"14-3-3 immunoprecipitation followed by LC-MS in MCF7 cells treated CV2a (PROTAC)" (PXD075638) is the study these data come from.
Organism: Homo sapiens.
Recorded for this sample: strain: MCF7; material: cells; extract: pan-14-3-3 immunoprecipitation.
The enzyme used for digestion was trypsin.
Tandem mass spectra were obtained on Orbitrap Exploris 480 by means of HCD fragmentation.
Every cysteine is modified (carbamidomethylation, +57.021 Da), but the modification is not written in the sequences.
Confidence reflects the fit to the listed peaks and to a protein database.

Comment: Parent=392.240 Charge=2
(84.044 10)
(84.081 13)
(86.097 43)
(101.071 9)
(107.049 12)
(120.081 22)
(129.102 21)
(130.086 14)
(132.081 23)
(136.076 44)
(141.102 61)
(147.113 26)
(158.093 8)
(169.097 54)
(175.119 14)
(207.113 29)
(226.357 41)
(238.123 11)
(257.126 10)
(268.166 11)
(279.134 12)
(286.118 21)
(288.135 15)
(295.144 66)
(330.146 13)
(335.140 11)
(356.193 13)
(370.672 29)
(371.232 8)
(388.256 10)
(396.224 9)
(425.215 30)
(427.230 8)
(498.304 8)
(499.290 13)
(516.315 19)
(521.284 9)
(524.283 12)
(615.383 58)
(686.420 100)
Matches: {"PAVQQLK": "confident"}
Share of listed intensity explained: 56%
Bond coverage: 6 of 6
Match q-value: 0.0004
Source protein: Keratin, type II cytoskeletal 80 (KRT80, Q6KB66)
Position in protein: 74-80
Taxon: Homo sapiens
Neutral mass: 782.465 Da
Termini: one end was not made by the enzyme
Order taken from the database: none
What each peak is: 84.044 -> Q-NH3 immonium; 84.081 -> K-NH3 immonium; 86.097 -> L/I immonium; 101.071 -> Q immonium; 129.102 -> y1-H2O; 130.086 -> y1-NH3; 141.102 -> a2; 147.113 -> y1; 169.097 -> b2; 257.126 -> QQ internal; 268.166 -> b3; 356.193 -> VQQ internal; 371.232 -> y3-NH3; 388.256 -> y3; 396.224 -> b4; 427.230 -> AVQQ internal; 498.304 -> y4-H2O; 499.290 -> y4-NH3; 516.315 -> y4; 524.283 -> b5; 615.383 -> y5; 686.420 -> y6